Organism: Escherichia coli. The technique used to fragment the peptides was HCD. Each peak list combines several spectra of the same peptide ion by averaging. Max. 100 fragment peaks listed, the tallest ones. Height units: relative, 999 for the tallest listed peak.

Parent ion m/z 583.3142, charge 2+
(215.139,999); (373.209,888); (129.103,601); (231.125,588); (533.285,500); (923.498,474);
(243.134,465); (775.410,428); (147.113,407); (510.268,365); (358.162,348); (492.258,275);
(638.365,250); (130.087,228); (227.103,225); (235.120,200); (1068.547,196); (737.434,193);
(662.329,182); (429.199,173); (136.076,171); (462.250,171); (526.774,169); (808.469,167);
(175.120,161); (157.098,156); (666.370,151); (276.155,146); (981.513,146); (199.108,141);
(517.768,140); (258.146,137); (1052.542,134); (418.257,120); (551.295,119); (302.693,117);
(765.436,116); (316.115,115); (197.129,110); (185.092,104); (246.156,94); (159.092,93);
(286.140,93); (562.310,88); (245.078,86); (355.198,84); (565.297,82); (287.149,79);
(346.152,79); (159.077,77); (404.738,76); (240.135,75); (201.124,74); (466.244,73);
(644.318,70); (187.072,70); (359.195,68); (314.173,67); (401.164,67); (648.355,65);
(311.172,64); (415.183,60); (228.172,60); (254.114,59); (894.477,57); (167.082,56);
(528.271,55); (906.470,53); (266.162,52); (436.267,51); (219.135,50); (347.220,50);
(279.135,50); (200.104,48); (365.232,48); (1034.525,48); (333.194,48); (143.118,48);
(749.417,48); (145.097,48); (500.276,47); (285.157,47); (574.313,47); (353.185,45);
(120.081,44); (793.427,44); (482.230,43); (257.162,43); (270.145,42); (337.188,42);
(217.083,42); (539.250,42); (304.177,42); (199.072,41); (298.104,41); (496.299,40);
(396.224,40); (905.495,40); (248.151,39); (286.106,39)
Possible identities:
1. LEDAVKHPEK - confident
Modified residues: none
Molecular formula: C51H84N14O17
Calculated monoisotopic mass: 1164.6139 Da
Matched intensity: 65%
Protein match: Autonomous glycyl radical cofactor (grcA, P68066)
Order not shown by the fragments: none
What each peak is: 129.103 (y1-H2O) | 130.087 (y1-NH3) | 147.113 (y1) | 159.077 (int. DA-CO) | 187.072 (int. DA) | 199.108 (int. PE-CO) | 215.139 (a2) | 217.083 (int. ED-CO) | 227.103 (int. PE) | 228.172 (int. VK) | 235.120 (int. HP) | 243.134 (b2) | 245.078 (int. ED) | 258.146 (y2-H2O) | 266.162 (int. KH) | 276.155 (y2) | 286.140 (int. DAV) | 298.104 (int. EDA-H2O) | 311.172 (y5-NH3^2) | 316.115 (int. EDA) | 355.198 (y3-H2O) | 358.162 (b3) | 365.232 (int. VKH) | 373.209 (y3) | 396.224 (y7-NH3^2) | 404.738 (y7^2) | 415.183 (int. EDAV) | 429.199 (b4) | 436.267 (int. AVKH) | 462.250 (y8^2) | 492.258 (y4-H2O) | 500.276 (a5) | 510.268 (y4) | 517.768 (y9-H2O^2) | 526.774 (y9^2) | 528.271 (b5) | 574.313 (parent-H2O^2) | 638.365 (y5) | 737.434 (y6) | 765.436 (a7) | 775.410 (b7-H2O) | 793.427 (b7) | 808.469 (y7) | 905.495 (y8-H2O) | 906.470 (y8-NH3) | 923.498 (y8) | 1034.525 (y9-H2O) | 1052.542 (y9)